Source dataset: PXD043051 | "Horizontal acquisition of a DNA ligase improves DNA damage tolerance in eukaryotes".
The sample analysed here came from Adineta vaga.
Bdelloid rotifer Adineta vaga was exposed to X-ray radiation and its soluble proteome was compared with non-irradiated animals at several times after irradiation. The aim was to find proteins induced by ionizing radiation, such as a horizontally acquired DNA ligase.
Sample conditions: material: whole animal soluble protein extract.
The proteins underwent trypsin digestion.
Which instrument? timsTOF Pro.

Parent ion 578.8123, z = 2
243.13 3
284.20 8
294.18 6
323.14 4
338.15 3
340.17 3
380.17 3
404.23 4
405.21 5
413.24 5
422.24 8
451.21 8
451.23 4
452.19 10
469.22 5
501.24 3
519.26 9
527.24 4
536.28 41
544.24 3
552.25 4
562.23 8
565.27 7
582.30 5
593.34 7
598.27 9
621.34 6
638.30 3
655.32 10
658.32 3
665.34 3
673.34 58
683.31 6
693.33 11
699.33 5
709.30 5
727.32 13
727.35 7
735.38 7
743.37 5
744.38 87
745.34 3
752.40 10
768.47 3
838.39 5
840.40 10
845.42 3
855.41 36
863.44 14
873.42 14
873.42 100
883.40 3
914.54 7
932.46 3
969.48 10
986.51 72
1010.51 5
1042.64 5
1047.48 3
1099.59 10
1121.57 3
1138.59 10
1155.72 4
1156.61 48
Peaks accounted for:
294.18: y2+
422.24: y3+
536.28: y4+
673.34: y5+
744.38: y6+
873.42: y7+
986.51: y8+
1099.59: y9+
284.20: b3+
413.24: b4+
621.34: b6+
735.38: b7+
863.44: b8+
1010.51: b9+
404.23: y3-H2O+
405.21: y3-NH3+
519.26: y4-NH3+
727.35: y6-NH3+
855.41: y7-H2O+
969.48: y8-NH3+
593.34: a6+
1156.61: parent+
243.13: int. IE
323.14: int. AHN
338.15: int. EAH
380.17: int. HNQ
451.21: int. AHNQ
451.23: int. IEAH
452.19: int. EAHN
527.24: int. HNQF
Peptide call: GLIEAHNQFK (confidence 0.99)
Molecular formula: C52H81N15O15 | Precursor mass error: +5.5 ppm | Neutral mass: 1155.610 Da | Order taken from the database: none